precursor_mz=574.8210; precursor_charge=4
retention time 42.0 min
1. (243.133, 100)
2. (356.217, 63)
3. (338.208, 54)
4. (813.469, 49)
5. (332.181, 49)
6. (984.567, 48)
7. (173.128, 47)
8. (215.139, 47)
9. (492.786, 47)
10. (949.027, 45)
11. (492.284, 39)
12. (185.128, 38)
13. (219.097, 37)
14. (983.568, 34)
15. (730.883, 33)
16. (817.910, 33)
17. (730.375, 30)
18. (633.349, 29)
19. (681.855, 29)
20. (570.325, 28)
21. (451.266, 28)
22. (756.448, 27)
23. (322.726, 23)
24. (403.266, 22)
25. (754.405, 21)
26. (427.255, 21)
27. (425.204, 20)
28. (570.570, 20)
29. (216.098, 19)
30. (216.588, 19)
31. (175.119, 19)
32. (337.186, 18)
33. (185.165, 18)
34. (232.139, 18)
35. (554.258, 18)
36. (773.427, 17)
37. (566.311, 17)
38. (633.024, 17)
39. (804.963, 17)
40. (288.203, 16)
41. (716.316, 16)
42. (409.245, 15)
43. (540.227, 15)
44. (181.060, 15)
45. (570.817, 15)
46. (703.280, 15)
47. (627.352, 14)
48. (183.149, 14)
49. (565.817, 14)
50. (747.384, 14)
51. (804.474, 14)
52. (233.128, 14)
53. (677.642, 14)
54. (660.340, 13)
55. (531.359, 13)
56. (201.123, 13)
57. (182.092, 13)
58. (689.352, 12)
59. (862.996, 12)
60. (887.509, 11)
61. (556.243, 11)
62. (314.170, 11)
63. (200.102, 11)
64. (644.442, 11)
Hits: {"QATVGDVNTDRPGLLDLKGKAK": 0.90}
Formula: C98H170N30O33; Backbone bonds with an ion: 8 of 21; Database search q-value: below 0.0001; Protein match: Acyl-CoA-binding protein (Dbi, P31786); Residues: 34-55; Organism: Mus musculus; Precursor neutral mass: 2295.255 Da
Marked peaks:
ion	m/z
y15 2+	813.469
y18 2+	949.027
b16-H2O 2+	817.910
y14 2+	756.448
y6 2+	322.726
y4	403.266
p-NH3 4+	570.570
b6-H2O	554.258
y18 3+	633.024
y15-NH3 2+	804.963
p-NH3 4+ iso1	570.817
y5	531.359
y2-NH3	201.123
b2-H2O	182.092
y16 2+	862.996
b2	200.102
y6	644.442

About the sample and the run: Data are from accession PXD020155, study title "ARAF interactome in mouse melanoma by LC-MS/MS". Taxon: Mus musculus. The study asks which proteins bind ARAF in NRAS-mutated mouse melanoma cells. Endogenous ARAF was immunoprecipitated from ARAF-only cells (BRAF and CRAF double knockout, 5 replicates) and from control cells with shRNA knockdown of ARAF (4 replicates). The immune complexes were compared by label-free quantitative LC-MS/MS. The sample: strain: NRAS-mutated mouse melanoma cells; material: cultured melanoma cells; medium: HAM F-12 with 10% fetal bovine serum; extract: anti-ARAF immunoprecipitation, on-bead tryptic digest. Digestion enzyme: trypsin. MS instrument: Q Exactive HF-X | fragmentation: HCD.